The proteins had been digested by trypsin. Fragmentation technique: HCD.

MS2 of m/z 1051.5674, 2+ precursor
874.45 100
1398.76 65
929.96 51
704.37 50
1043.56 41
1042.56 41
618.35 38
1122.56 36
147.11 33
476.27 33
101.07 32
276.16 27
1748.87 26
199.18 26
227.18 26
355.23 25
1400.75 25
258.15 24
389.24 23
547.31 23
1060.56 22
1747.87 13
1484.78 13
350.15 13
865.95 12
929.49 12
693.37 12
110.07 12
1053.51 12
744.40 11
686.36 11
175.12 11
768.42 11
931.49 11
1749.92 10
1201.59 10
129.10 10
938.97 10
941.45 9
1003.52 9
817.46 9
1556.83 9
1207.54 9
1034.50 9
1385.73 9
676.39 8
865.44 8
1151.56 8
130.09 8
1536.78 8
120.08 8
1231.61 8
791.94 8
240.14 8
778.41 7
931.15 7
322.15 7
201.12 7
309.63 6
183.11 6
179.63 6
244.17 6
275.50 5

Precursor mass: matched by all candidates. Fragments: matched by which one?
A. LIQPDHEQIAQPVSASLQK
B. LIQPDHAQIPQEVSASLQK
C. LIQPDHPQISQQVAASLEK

Choose C, LIQPDHPQISQQVAASLEK.

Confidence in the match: 99%
Assigned peaks: y1 +K = 147.11, y2 +E = 276.16, y3 +L = 389.24, y4 +S = 476.27, y5 +A = 547.31, y6 +A = 618.35, y10 = 1060.56, y13 +PQI = 1398.76, y14 2+ +H = 768.42, y16 +PD = 1747.87, y16 2+ = 874.45, b2 +LI = 227.18, b3 +Q = 355.23, b6 +PDH = 704.37, b8 +PQ = 929.49, b9 +I = 1042.56, b12 +SQQ = 1385.73, b12 2+ = 693.37, b13 +V = 1484.78, b14 2+ +A = 778.41, y1-H2O = 129.10, y1-NH3 = 130.09, y2-H2O = 258.15, y16-H2O 2+ = 865.44, y16-NH3 2+ = 865.95, y17-NH3 2+ = 929.96, b6-H2O = 686.36, a2 = 199.18, internal IS-H2O = 183.11, internal IS = 201.12, internal PDH = 350.15, Imm-Q = 101.07, Imm-H = 110.07, b9 iso1 = 1043.56, y16 iso1 = 1748.87